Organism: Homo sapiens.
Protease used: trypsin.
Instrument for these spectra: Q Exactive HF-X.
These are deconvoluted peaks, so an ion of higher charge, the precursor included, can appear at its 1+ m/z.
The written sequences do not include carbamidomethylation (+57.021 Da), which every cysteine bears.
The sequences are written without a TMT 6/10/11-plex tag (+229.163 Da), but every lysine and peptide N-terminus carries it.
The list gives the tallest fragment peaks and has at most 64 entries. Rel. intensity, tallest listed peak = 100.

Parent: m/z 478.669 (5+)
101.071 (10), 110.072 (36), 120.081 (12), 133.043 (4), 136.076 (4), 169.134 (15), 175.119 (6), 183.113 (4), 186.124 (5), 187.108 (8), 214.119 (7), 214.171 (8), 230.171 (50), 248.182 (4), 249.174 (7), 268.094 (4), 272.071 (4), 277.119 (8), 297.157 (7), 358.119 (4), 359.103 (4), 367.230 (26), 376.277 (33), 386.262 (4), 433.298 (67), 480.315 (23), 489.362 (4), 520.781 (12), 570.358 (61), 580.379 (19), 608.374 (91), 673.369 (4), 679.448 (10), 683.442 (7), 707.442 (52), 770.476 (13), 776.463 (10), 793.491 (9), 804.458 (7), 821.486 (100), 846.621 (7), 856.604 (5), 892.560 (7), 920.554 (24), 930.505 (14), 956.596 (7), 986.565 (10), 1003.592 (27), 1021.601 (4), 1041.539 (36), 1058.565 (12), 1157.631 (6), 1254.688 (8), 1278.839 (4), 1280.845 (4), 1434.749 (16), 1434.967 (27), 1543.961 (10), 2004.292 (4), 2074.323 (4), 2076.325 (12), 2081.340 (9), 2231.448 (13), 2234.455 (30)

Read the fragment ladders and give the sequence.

The precursor at m/z 478.669 with charge 5+ has a neutral mass of 2388.309 Da.

y series | from C-terminus | start H2O + H+ (19.018):
y1 376.277: +357.259 = K(+229.16)
y2 433.298: +57.021 = G
y3 570.358: +137.060 = H
y4 683.442: +113.084 = L/I
y5 770.476: +87.034 = S
y6 930.505: +160.029 = C(+57.02)
y7 1058.565: +128.060 = Q
y8 1157.631: +99.066 = V
y9 1254.688: +97.057 = P
Gap from the last y ion to MH+: 1134.63 = an unread stretch

In the b series, reading runs from the N-terminus and begins at a proton (1.007):
b1 367.230: +366.223 = H with the terminal +229.16
b2 480.315: +113.085 = L/I
b3 608.374: +128.059 = Q
b4 707.442: +99.068 = V
b5 821.486: +114.044 = N
b6 920.554: +99.068 = V
b7 1021.601: +101.047 = T

Joining the ladders at b 1021.601 and y 1254.688: 114.03 = N

Match: HLQVNVTNPVQCSLHGK, calculated mass 2388.310 Da. Note that the steps do not separate L from I.

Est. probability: 99%
Fragment matches:
  821.486 b5
  608.374 b3
  433.298 y2
  570.358 y3
  707.442 b4
  230.171 cleaved tag
  1041.539 y7-NH3
  110.072 imm H
  376.277 y1
  1003.592 b7-H2O
  367.230 b1
  920.554 b6
  480.315 b2
  580.379 a3
  930.505 y6
  770.476 y5
  520.781 y7-H2O²⁺
  1058.565 y7
  101.071 imm Q
  679.448 a4
  793.491 a5
  1254.688 y9
  214.119 internal-VN
  804.458 b5-NH3
  683.442 y4
  892.560 a6
  1157.631 y8
  186.124 internal-VN-CO
  1021.601 b7
  133.043 imm C(cam)